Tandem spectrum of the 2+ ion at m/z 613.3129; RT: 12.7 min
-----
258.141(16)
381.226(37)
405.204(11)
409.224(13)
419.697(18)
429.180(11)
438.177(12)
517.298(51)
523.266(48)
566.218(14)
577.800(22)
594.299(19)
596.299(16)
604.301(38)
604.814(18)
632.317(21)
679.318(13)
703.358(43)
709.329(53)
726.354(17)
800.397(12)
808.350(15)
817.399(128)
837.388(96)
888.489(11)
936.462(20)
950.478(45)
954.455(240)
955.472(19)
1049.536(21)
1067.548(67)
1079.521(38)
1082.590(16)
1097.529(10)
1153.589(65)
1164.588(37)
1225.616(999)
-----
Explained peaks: 517.298 y4; 632.317 y5; 703.358 y6; 817.399 y7; 954.455 y8; 1067.548 y9; 577.800 y10^2; 409.224 b4; 523.266 b5; 594.299 b6; 709.329 b7; 837.388 b8; 950.478 b9; 1079.521 b10; 258.141 y2-H2O; 936.462 y8-H2O; 1049.536 y9-H2O; 381.226 a4; 604.301 parent-H2O^2; 1225.616 parent; 438.177 int HNAD
What it could be:
1. ASLHNADQIEK	very high, 99%
Theoretical neutral mass: 1224.6099 Da | Error: +1.1 ppm | Cleavages seen: 10 of 10 | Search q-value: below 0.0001 | Source protein: DNA ligase (ligA, A5FE87) | Location: 351-361 | Protein's organism: Flavobacterium johnsoniae | Precursor neutral mass: 1224.611 Da | Residues whose order the peaks leave open: none

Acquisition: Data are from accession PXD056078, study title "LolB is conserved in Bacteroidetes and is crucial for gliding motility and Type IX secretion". The sample was obtained from Flavobacterium johnsoniae. Proteins were subjected to digestion with trypsin. Acquired on timsTOF Pro.